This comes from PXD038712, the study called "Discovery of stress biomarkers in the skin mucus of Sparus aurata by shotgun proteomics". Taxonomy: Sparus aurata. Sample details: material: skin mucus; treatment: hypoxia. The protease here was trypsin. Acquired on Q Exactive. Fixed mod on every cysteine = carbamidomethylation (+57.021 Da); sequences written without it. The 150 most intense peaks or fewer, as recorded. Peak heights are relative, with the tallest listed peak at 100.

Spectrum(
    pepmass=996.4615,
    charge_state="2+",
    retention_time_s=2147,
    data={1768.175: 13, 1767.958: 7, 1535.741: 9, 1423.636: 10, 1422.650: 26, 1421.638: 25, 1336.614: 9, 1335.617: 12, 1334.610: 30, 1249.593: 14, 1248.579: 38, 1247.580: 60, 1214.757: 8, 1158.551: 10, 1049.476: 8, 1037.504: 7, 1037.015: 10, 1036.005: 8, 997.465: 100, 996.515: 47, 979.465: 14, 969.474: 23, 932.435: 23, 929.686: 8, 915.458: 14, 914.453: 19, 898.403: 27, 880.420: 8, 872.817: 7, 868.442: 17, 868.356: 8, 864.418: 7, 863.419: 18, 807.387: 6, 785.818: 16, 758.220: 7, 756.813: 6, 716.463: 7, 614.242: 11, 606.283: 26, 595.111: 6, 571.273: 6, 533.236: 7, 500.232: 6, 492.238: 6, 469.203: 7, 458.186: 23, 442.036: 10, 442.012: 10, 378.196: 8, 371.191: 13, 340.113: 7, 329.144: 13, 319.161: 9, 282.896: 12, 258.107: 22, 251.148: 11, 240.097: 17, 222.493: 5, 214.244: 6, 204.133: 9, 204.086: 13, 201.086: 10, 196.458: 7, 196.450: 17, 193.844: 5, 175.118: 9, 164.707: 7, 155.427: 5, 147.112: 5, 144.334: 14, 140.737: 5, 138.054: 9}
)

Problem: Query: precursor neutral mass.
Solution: (m/z − 1.00728) × 2 = 1990.908 Da.

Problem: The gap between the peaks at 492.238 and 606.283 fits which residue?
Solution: The peaks are 114.045 apart, matching asparagine (N) with residue mass 114.043.

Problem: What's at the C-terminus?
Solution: K = lysine.

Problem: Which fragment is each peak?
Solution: 147.112 y1, 201.086 b2, 204.133 y2, 329.144 b3, 371.191 int. QEL, 378.196 y4, 458.186 b4, 492.238 y5, 500.232 int. EQEL, 571.273 b5, 606.283 y6, 863.419 y9, 864.418 y9 13C, 1049.476 y11, 1247.580 y13, 1248.579 y13 13C, 1334.610 y14, 1335.617 y14 13C, 1336.614 y14 13C2, 1421.638 y15, 1422.650 y15 13C

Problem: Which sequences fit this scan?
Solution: AEQELSSPTDASAVNNSSGK (0.99)

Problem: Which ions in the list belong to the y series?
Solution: y1, y2, y4, y5, y6, y9, y11, y13, y14 and y15.

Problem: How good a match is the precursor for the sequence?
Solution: Calculated m/z 996.4613 implies an error of +0.2 ppm.

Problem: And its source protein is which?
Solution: PHD finger protein 3 (phf3, A0A671WWN7), residues 1274 to 1293.